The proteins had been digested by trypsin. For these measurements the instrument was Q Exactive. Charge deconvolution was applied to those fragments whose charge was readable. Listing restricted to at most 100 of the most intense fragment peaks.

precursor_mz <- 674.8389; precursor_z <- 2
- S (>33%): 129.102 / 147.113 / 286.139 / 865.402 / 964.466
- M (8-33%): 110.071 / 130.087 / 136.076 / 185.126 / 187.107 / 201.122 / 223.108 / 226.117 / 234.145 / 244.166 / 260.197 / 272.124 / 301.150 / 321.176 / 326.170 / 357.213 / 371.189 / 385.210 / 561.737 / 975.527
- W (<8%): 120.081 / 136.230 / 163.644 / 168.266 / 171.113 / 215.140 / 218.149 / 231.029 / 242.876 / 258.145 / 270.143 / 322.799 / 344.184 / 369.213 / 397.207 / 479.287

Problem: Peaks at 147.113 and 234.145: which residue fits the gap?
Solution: The peaks are 87.032 apart, matching serine (S) with residue mass 87.032.

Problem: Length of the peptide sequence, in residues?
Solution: Residue count: 14.

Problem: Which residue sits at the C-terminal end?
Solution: Lysine, symbol K.

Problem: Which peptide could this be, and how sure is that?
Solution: IGDVVGGSSQQSSK
Confidence: firm
Competing matches: -

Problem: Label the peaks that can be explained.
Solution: 129.102 [y1-H2O], 130.087 [y1-NH3], 147.113 [y1], 171.113 [b2], 234.145 [y2], 258.145 [a3], 272.124 [internal GDV], 286.139 [b3], 301.150 [internal VGGS], 321.176 [y3], 357.213 [a4], 371.189 [internal GDVV], 385.210 [b4], 865.402 [y9], 964.466 [y10]

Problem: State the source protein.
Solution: Phospholipase A-2-activating protein (plaa, Q7SXM2), residues 377 to 390.

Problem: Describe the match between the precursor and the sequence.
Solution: The calculated m/z equals 674.8388; accordingly, the error equals +0.2 ppm.